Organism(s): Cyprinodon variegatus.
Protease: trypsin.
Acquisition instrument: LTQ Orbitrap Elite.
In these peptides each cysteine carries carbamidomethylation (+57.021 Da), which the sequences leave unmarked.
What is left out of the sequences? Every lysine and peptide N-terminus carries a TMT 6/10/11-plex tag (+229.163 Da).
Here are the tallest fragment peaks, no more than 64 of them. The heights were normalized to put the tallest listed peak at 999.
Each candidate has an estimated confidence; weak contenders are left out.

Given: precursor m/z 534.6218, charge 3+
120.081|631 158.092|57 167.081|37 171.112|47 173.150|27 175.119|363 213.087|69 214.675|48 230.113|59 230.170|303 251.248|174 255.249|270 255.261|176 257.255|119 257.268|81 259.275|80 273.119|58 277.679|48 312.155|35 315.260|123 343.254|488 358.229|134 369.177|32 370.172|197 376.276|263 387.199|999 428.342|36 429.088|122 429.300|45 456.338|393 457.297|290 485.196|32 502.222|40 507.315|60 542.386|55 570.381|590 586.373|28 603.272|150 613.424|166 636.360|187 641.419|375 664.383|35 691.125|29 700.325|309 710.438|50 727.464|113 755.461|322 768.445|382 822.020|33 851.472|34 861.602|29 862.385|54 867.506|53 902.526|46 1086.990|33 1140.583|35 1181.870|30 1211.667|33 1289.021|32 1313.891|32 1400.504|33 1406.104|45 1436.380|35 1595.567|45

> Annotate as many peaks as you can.
  175.119 y1
  387.199 y3
  502.222 y4
  603.272 y5
  700.325 y6
  343.254 b1
  456.338 b2
  570.381 b3
  641.419 b4
  755.461 b5
  902.526 b6
  158.092 y1-NH3
  273.119 y2-NH3
  370.172 y3-NH3
  485.196 y4-NH3
  315.260 a1
  428.342 a2
  542.386 a3
  613.424 a4
  727.464 a5
  213.087 int(DP)
  120.081 imm(F)
  230.170 intact tag

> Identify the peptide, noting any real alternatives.
  LINANFPTDPDR: confident

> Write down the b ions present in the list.
b1, b2, b3, b4, b5 and b6.

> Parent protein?
S-formylglutathione hydrolase (A0A3Q2CQT8), residues 183 to 194; number of other genes with the same peptide: 1.